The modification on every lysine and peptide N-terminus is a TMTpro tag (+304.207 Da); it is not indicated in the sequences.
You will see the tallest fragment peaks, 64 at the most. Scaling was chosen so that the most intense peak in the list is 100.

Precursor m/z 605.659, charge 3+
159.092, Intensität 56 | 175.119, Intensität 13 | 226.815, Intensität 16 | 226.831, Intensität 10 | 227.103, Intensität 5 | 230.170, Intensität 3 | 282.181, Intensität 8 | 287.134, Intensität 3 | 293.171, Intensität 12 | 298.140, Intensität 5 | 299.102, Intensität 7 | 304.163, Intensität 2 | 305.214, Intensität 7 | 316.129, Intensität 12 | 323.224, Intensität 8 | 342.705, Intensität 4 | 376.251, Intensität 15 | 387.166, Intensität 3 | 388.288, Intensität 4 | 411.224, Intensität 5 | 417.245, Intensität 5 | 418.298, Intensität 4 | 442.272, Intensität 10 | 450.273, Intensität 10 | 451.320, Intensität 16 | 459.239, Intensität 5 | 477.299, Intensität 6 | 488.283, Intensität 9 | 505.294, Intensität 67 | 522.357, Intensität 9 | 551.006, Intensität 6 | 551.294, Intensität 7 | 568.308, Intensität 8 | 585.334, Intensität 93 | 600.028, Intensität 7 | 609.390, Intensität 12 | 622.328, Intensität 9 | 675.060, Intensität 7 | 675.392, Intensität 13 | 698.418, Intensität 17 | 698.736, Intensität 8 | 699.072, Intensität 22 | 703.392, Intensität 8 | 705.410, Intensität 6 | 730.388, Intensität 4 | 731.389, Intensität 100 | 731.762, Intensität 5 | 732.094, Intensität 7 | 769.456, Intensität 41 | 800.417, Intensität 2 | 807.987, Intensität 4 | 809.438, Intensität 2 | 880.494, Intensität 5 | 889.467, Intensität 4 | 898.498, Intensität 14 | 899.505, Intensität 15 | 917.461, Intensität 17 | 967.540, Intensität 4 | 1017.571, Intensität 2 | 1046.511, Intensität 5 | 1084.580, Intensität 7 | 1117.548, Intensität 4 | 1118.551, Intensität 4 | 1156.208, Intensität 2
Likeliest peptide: AQ[Deamidated]PEWEALPAIER, near certain
Modifications: deamidation on Q2 | Formula: C76[13C]7H128N18[15N]2O25 | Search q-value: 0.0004
Peak labels:
immonium W 159.09
y1 175.12
Q[Deamidated]P internal 227.10
ALP internal 282.18
y2-17 287.13
y5(2+) 293.17
y2 304.16
whole tag 305.21
EW internal 316.13
b1 376.25
WEA internal 387.17
EALP internal 411.22
y3 417.25
a2 477.30
y4 488.28
b2 505.29
y5-17 568.31
y5 585.33
y6 698.42
a4 703.39
b4 731.39
y7 769.46
y8-18 880.49
a5 889.47
y8 898.50
y8 M+1 899.51
b5 917.46
b6 1046.51
y9 1084.58
b7 1117.55
b7 M+1 1118.55

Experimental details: Enzymatic digestion was performed using trypsin. Acquisition instrument: Orbitrap Fusion Lumos.